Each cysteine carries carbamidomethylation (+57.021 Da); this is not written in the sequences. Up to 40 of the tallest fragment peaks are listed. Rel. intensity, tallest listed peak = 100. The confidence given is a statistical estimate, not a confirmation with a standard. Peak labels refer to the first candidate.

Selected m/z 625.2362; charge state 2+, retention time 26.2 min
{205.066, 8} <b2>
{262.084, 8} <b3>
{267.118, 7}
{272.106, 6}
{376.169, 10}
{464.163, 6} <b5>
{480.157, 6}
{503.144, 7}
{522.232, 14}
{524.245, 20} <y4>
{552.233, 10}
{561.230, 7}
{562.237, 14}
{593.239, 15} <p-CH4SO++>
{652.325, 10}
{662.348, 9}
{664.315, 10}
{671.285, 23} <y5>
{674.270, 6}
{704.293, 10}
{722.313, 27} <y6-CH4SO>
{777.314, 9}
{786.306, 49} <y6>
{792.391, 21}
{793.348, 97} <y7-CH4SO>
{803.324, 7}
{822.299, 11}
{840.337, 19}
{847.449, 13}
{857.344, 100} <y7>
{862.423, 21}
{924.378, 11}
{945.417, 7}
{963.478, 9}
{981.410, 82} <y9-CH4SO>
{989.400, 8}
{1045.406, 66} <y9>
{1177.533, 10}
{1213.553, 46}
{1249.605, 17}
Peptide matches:
1) GM[Oxidation]GMADM[Oxidation]FSDR | 0.99
Modified residues: oxidation on M2 and oxidation on M7
Bonds covered: 6 of 10
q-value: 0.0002
Measured neutral mass: 1248.458 Da
Order not fixed by the main ion series: G1-M2, F8-R11

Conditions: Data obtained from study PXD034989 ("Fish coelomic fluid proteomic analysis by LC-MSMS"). Proteins were proteolysed with trypsin. The peptides were measured on timsTOF Pro.